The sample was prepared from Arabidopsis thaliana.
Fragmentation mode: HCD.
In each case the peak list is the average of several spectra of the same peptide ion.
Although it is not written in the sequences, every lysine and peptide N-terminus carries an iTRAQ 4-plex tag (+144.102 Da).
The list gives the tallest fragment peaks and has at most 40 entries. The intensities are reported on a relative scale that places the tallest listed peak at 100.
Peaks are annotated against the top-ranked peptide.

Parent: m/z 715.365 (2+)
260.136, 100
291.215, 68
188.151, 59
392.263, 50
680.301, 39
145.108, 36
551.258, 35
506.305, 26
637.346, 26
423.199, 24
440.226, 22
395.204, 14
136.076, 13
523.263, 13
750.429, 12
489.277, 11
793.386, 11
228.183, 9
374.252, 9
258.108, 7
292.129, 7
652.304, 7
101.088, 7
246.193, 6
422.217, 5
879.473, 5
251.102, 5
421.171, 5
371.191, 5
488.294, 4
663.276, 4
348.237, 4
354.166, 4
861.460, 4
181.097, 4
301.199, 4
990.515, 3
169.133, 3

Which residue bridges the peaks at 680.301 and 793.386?
A difference of 113.085 is observed; it matches leucine or isoleucine (L/I), residue mass 113.084.

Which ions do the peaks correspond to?
y1 291.215, y2 392.263, y3 506.305, y4 637.346, y5 750.429, y6 879.473, b1 260.136, b2 423.199, b3 551.258, b4 680.301, b5 793.386, y2-H2O 374.252, y3-H2O 488.294, y3-NH3 489.277, y6-H2O 861.460, b4-NH3 663.276, a2 395.204, a3 523.263, a4 652.304, int(QE) 258.108, int(YQ) 292.129, int(QEL) 371.191, int(YQE) 421.171, Y immonium 136.076, tag ion 145.108

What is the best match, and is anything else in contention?
DYQELMNTK
Confidence: very strong

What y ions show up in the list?
y1, y2, y3, y4, y5 and y6.